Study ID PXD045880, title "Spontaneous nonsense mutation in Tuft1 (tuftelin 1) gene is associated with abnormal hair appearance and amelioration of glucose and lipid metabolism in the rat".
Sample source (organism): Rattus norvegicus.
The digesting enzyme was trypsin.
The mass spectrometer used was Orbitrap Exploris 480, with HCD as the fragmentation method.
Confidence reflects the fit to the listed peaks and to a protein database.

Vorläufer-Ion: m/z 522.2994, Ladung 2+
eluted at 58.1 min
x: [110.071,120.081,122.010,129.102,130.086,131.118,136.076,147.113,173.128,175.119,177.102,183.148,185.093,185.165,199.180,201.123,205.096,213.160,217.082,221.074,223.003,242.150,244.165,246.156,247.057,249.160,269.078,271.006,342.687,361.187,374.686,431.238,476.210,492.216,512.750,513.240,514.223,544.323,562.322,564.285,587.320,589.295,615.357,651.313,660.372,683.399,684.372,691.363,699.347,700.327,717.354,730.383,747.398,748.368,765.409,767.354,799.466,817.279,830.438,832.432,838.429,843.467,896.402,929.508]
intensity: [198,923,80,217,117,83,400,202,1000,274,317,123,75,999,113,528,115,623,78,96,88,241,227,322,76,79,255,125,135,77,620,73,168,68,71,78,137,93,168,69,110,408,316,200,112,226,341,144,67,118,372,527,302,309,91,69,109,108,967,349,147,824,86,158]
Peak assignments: 175.12: y1 +R; 431.24: y3 +QQ; 544.32: y4 +L; 615.36: y5 +A; 730.38: y6 +D; 843.47: y7 +L; 201.12: b2 +TV; 173.13: a2
Top hit: TVLDALQQR (99%)
Molecular formula: C44H78N14O15 | Intensity explained: 22% | Backbone bonds with an ion: 6 of 8 | Source protein: Coiled-coil and C2 domain-containing protein 1B (Cc2d1b, Q5FVK6) | Species: Rattus norvegicus | Precursor neutral mass: 1042.584 Da | Residues whose order the peaks leave open: T1-V2